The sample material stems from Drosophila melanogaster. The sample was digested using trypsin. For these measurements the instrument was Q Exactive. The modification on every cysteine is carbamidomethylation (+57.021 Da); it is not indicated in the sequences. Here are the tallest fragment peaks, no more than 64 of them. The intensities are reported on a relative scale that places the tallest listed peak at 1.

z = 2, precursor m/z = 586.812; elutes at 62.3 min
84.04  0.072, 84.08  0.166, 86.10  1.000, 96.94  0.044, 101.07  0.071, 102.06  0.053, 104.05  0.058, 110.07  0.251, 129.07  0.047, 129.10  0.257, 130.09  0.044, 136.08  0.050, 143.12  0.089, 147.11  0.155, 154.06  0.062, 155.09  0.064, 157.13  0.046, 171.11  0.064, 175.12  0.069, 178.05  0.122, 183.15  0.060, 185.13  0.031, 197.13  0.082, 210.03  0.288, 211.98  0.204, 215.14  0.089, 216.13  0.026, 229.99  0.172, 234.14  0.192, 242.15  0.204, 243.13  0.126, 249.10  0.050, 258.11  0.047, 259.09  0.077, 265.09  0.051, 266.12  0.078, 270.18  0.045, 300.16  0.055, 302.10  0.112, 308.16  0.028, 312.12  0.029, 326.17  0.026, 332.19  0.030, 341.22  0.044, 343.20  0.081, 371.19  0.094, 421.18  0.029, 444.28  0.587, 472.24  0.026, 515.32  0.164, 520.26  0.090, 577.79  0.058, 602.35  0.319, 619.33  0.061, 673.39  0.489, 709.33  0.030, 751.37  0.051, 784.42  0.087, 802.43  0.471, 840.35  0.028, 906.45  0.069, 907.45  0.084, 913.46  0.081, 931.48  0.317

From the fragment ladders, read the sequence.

At charge 2+, a precursor m/z of 586.812 gives a neutral mass of 1171.609 Da.

Take water plus a proton (19.018) as the start and read the y series from the C-terminus:
y1 147.11: +128.09 = K
y2 234.14: +87.03 = S
y4 444.28: +210.14 = a gap that fits L/I + P (order open)
y5 515.32: +71.04 = A
y6 602.35: +87.03 = S
y7 673.39: +71.04 = A
y8 802.43: +129.04 = E
y9 931.48: +129.05 = E
Gap between the last y ion and the whole peptide (MH+): 241.14 = a gap that fits L/I + Q (order open)

Series: b; read from: N-terminus; start: a proton (1.007):
b 129.07: +128.06 = a gap that fits Q, or A + G (order open)
b 242.15: +113.08 = L/I
b 371.19: +129.04 = E

Combined: <gap 128.06>LEEASA<gap 210.14>SK. These steps give only the mass of each gap. L is written for L/I.

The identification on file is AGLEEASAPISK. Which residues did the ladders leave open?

The gap of 128.06 is AG, calculated 128.059.
The gap of 210.14 is PI, calculated 210.137.
Peptide mass: 1171.608 Da (calculated).

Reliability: confident
Interpreted peaks: imm(E-H2O) = 84.04 | imm(K-NH3) = 84.08 | imm(L/I) = 86.10 | a2 = 101.07 | imm(E) = 102.06 | b2 = 129.07 | y1-H2O = 129.10 | y1-NH3 = 130.09 | internal-GL-CO = 143.12 | y1 = 147.11 | internal-GL = 171.11 | internal-LE-CO = 215.14 | y2-H2O = 216.13 | y2 = 234.14 | b3 = 242.15 | internal-LE = 243.13 | internal-EE = 259.09 | internal-GLE = 300.16 | a4 = 343.20 | b4 = 371.19 | y4 = 444.28 | y5 = 515.32 | y6 = 602.35 | y7 = 673.39 | y8-H2O = 784.42 | y8 = 802.43 | y9-H2O = 913.46 | y9 = 931.48